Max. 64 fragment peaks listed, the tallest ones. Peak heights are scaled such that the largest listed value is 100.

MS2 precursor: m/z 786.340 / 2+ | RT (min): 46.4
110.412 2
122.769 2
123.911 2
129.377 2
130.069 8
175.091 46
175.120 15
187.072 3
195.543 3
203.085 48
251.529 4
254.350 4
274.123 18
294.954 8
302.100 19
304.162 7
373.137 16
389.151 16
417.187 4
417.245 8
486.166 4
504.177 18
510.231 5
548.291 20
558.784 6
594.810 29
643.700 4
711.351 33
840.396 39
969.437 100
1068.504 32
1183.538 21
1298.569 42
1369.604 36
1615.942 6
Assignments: 175.120 [y1 +R], 304.162 [y2 +E], 417.245 [y3 +I], 548.291 [y4 +M], 711.351 [y5 +Y], 840.396 [y6 +E], 969.437 [y7 +E], 1068.504 [y8 +V], 1183.538 [y9 +D], 1298.569 [y10 +D], 1369.604 [y11 +A], 203.085 [b2 +MA], 274.123 [b3 +A], 389.151 [b4 +D], 504.177 [b5 +D], 486.166 [b5-H2O], 175.091 [a2], 187.072 [internal AD], 302.100 [internal ADD], 373.137 [internal AADD]
ID: MAADDVEEYMIER - almost certain
Mods: none | Intensity explained: 86% | Bond coverage: 11 of 12 | Source protein: Programmed cell death protein 10 (PDCD10, Q9BUL8) | Taxon: Homo sapiens | Observed mass: 1570.665 Da | Residues the ladder does not order: M1-A2

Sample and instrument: Species of origin: Homo sapiens. Peptides were produced with trypsin as the protease. Note that fragmentation was by HCD.